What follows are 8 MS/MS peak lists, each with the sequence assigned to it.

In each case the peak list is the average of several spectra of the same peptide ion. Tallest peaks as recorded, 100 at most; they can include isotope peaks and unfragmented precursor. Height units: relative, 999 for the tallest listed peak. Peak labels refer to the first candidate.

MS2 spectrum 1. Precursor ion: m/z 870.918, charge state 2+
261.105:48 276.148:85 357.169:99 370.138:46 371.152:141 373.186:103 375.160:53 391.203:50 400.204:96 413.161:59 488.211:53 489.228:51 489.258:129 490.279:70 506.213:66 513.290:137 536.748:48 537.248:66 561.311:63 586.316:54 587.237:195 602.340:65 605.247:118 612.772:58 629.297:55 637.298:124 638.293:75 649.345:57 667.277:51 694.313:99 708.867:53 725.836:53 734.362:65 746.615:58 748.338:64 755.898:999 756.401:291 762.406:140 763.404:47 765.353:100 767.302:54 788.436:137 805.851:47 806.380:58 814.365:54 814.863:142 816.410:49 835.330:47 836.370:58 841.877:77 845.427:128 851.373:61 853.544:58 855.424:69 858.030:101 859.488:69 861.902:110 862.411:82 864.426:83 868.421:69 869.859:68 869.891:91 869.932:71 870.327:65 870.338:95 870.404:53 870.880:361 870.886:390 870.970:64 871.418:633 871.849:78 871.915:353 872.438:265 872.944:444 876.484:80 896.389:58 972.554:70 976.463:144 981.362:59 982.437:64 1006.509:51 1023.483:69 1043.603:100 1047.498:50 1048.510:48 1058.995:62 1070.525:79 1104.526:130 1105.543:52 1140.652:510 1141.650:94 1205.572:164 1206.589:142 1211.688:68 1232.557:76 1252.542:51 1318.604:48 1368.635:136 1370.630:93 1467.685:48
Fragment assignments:
276.15  y2
357.17  DQI internal
373.19  b3
488.21  MDQI internal
489.26  y4
602.34  y5
637.30  b5
638.29  b5 13C
694.31  b6
725.84  y13-NH3^2
734.36  y13^2
765.35  b7
805.85  y14-NH3^2
814.37  y14^2
845.43  y7
861.90  p-H2O^2
862.41  p-H2O^2 13C
896.39  b8
976.46  y8
1047.50  y9
1048.51  y9 13C
1104.53  y10
1105.54  y10 13C
1205.57  y11
1206.59  y11 13C
1252.54  b11
1368.64  y12
1467.69  y13
Possible peptides:
#1 IC[Carbamidomethyl]VYTGAMDQIVNEK: almost certain, 99%
Calculated mass: 1739.8222 Da

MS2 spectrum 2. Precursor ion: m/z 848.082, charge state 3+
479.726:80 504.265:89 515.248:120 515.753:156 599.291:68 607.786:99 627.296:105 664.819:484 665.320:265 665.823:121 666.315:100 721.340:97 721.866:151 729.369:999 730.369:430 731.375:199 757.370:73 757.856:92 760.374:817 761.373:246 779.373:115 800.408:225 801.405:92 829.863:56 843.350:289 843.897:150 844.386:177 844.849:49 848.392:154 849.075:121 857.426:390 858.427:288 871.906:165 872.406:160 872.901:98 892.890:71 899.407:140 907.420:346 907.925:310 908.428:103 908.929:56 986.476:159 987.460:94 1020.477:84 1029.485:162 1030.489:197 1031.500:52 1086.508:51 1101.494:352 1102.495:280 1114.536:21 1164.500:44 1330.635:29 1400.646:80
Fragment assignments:
479.73  b9^2
504.27  y4
515.25  b10^2
515.75  b10^2 13C
599.29  y12-NH3^2
607.79  y12^2
627.30  b6
664.82  b13^2
665.32  b13^2 13C
665.82  b13^2 13C2
666.32  b13^2 13C3
729.37  y7
730.37  y7 13C
731.38  y7 13C2
757.37  y15^2
800.41  y8
801.41  y8 13C
857.43  y9
858.43  y9 13C
871.91  b17^2
872.41  b17^2 13C
872.90  b17^2 13C2
907.42  b18^2
907.93  b18^2 13C
908.43  b18^2 13C2
908.93  b18^2 13C3
986.48  y10
1029.49  b10
1030.49  b10 13C
1031.50  b10 13C2
1101.49  y11
1102.50  y11 13C
1400.65  y14
Possible peptides:
#1 KAENPSPAYALGEIDEGAPGADIEK: highly likely, 90%
Calculated mass: 2541.2235 Da

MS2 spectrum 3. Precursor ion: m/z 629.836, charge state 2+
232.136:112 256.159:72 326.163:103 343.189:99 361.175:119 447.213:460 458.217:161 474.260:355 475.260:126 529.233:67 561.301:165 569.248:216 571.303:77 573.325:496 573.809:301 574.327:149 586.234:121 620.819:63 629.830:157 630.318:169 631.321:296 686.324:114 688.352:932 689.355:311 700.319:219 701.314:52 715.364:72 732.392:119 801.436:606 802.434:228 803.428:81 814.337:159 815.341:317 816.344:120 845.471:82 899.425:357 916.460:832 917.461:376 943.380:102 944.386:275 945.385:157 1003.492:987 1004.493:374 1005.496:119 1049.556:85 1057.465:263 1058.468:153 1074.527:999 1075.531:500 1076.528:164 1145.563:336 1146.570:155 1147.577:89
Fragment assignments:
232.14  y2
256.16  b3
343.19  b4
361.18  y3
458.22  b5
474.26  y4
475.26  y4 13C
571.30  b6
573.33  y5
574.33  y5 13C
620.82  p-H2O^2
629.83  p^2
686.32  b7
688.35  y6
689.36  y6 13C
801.44  y7
802.43  y7 13C
803.43  y7 13C2
899.43  y8-NH3
916.46  y8
917.46  y8 13C
1003.49  y9
1004.49  y9 13C
1005.50  y9 13C2
1074.53  y10
1075.53  y10 13C
1076.53  y10 13C2
1145.56  y11
1146.57  y11 13C
1147.58  y11 13C2
Possible peptides:
#1 LAASDLDVLEGR: almost certain, 99%
Calculated mass: 1257.6565 Da

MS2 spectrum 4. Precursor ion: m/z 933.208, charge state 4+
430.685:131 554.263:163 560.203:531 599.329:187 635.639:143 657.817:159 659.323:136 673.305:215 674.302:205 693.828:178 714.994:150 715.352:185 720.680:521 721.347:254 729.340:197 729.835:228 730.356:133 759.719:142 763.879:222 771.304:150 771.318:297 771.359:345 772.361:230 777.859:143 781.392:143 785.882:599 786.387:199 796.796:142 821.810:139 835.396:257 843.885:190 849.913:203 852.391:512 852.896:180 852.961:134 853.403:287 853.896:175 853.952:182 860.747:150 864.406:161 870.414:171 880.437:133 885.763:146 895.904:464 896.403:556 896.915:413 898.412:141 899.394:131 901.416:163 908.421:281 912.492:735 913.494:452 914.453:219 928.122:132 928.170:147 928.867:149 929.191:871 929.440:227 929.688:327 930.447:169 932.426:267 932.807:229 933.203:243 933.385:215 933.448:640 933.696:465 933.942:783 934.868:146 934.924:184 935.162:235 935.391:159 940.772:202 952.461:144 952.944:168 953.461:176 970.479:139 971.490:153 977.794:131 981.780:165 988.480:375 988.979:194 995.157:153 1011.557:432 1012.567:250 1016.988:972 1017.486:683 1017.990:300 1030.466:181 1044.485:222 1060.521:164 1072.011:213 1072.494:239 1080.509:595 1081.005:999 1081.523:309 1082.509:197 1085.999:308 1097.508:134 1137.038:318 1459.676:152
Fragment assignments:
599.33  b5
720.68  y18^3
729.34  b13^2
729.84  b13^2 13C
781.39  b7-H2O
785.88  b14^2
786.39  b14^2 13C
843.89  y13-NH3^2
849.91  b15^2
852.39  y13^2
852.90  y13^2 13C
853.40  y13^2 13C2
853.90  y13^2 13C3
895.90  y14^2
896.40  y14^2 13C
896.92  y14^2 13C2
912.49  b8
913.49  b8 13C
933.20  p^4
933.45  p^4 13C
933.70  p^4 13C2
933.94  p^4 13C3
952.46  y15^2
953.46  y7
970.48  b18^2
977.79  y25^3
1011.56  b9
1012.57  b9 13C
1044.49  y27^3
1072.01  y18-NH3^2
1080.51  y18^2
1081.01  y18^2 13C
1081.52  y18^2 13C2
1137.04  y19^2
Possible peptides:
#1 LDKLEEAIVGC[Carbamidomethyl]DNIQGALSYC[Carbamidomethyl]INLSHQYVNHR: highly likely, 90%
Calculated mass: 3728.8039 Da

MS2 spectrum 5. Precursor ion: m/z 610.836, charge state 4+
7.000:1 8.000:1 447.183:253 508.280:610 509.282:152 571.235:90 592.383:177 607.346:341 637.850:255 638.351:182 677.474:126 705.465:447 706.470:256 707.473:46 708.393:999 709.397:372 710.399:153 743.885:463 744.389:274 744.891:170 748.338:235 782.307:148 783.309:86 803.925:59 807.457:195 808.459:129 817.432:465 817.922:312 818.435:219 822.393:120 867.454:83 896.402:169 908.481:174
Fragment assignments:
508.28  y4
509.28  y4 13C
592.38  b5
607.35  y5
637.85  b11^2
638.35  b11^2 13C
677.47  a6
705.47  b6
706.47  b6 13C
707.47  b6 13C2
708.39  y6
709.40  y6 13C
710.40  y6 13C2
743.89  b13^2
744.39  b13^2 13C
744.89  b13^2 13C2
807.46  y7
808.46  y7 13C
Possible peptides:
#1 KRPPLIPEIDDPDFVTVYGIR: highly likely, 90%
Calculated mass: 2439.3162 Da

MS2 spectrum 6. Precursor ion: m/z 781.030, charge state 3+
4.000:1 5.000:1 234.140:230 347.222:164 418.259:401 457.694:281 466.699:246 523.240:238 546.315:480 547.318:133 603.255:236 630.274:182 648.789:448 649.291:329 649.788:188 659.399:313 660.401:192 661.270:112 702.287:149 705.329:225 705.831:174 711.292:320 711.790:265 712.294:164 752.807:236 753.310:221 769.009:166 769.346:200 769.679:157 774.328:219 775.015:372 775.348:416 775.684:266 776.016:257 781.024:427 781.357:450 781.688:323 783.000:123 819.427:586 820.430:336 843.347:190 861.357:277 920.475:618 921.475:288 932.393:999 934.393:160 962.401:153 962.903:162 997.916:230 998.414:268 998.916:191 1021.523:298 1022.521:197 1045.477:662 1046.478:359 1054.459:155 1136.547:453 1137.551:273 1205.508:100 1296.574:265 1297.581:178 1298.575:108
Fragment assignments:
234.14  y2
347.22  y3
418.26  y4
457.69  b11-H2O^2
466.70  b11^2
523.24  b12^2
546.32  y5
547.32  y5 13C
603.26  b13^2
630.27  b7
648.79  y11^2
649.29  y11^2 13C
649.79  y11^2 13C2
659.40  y6
660.40  y6 13C
702.29  b15-H2O^2
705.33  y12^2
705.83  y12^2 13C
711.29  b15^2
711.79  b15^2 13C
712.29  b15^2 13C2
752.81  b16-H2O^2
753.31  b16-H2O^2 13C
774.33  b9
775.02  p-H2O^3
775.35  p-H2O^3 13C
775.68  p-H2O^3 13C2
776.02  p-H2O^3 13C3
781.02  p^3
781.36  p^3 13C
781.69  p^3 13C2
819.43  y7
820.43  y7 13C
843.35  b10-H2O
861.36  b10
920.48  y8
921.48  y8 13C
932.39  b11
962.40  b19^2
962.90  b19^2 13C
997.92  b20^2
998.41  b20^2 13C
998.92  b20^2 13C2
1021.52  y9
1022.52  y9 13C
1045.48  b12
1046.48  b12 13C
1054.46  b21^2
1136.55  y10
1137.55  y10 13C
1205.51  b13
1296.57  y11
1297.58  y11 13C
1298.58  y11 13C2
Possible peptides:
#1 KGSDGNAGSSALC[Carbamidomethyl]DTTC[Carbamidomethyl]LQALSK: almost certain, 99%
Calculated mass: 2340.0686 Da

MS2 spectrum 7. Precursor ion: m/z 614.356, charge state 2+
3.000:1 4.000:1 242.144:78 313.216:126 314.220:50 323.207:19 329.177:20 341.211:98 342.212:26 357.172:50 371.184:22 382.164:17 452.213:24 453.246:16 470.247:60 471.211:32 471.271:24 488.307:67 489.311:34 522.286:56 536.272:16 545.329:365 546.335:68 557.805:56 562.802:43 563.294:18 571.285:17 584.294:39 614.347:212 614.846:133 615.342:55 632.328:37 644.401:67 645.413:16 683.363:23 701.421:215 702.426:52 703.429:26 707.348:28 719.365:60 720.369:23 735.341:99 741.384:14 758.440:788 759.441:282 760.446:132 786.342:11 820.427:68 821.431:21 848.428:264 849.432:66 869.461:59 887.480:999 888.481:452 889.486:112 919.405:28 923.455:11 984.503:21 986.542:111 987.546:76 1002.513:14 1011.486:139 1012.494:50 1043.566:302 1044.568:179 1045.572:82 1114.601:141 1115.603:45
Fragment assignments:
242.14  b3
313.22  a4
314.22  a4 13C
323.21  b4-H2O
341.21  b4
342.21  b4 13C
357.17  AGVE internal
470.25  b5
488.31  y4
489.31  y4 13C
522.29  y11^2
545.33  y5
546.34  y5 13C
557.81  y12^2
584.29  b7
614.35  p^2
614.85  p^2 13C
615.34  p^2 13C2
644.40  y6
645.41  y6 13C
683.36  b8
701.42  y7
702.43  y7 13C
703.43  y7 13C2
758.44  y8
759.44  y8 13C
760.45  y8 13C2
869.46  y9-H2O
887.48  y9
888.48  y9 13C
889.49  y9 13C2
986.54  y10
987.55  y10 13C
1043.57  y11
1044.57  y11 13C
1045.57  y11 13C2
1114.60  y12
1115.60  y12 13C
Possible peptides:
#1 LAGVEGGVGSLIR: almost certain, 99%
Calculated mass: 1226.6983 Da

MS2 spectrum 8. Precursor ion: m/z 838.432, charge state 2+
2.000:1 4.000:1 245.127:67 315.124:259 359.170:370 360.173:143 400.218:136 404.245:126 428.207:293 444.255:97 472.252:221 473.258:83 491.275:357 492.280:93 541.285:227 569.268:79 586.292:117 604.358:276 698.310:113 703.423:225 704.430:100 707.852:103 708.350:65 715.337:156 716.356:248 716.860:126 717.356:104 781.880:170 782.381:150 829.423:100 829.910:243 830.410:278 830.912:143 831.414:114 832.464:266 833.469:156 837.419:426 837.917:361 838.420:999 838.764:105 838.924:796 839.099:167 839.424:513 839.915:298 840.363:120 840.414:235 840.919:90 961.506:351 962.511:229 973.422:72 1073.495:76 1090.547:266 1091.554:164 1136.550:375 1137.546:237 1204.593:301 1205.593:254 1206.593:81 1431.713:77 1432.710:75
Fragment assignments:
245.13  b2
359.17  b3
360.17  b3 13C
404.25  y4
444.26  a4
472.25  b4
473.26  b4 13C
491.28  y5
492.28  y5 13C
569.27  b5-NH3
586.29  b5
604.36  y6
698.31  b6-NH3
703.42  y7
704.43  y7 13C
707.85  y13-NH3^2
708.35  y13-NH3^2 13C
715.34  b6
716.36  y13^2
716.86  y13^2 13C
717.36  y13^2 13C2
781.88  y14^2
782.38  y14^2 13C
829.91  p-NH3^2
830.41  p-NH3^2 13C
830.91  p-NH3^2 13C2
831.41  p-NH3^2 13C3
832.46  y8
833.47  y8 13C
838.42  p^2
838.92  p^2 13C
839.42  p^2 13C2
839.92  p^2 13C3
961.51  y9
962.51  y9 13C
973.42  b8
1090.55  y10
1091.55  y10 13C
1204.59  y11
1205.59  y11 13C
1206.59  y11 13C2
1431.71  y13
1432.71  y13 13C
Possible peptides:
#1 IMNLNEEEVISSAVK: almost certain, 99%
Calculated mass: 1674.8498 Da

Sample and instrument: The sample was taken from Zea mays. Fragmentation method: CID.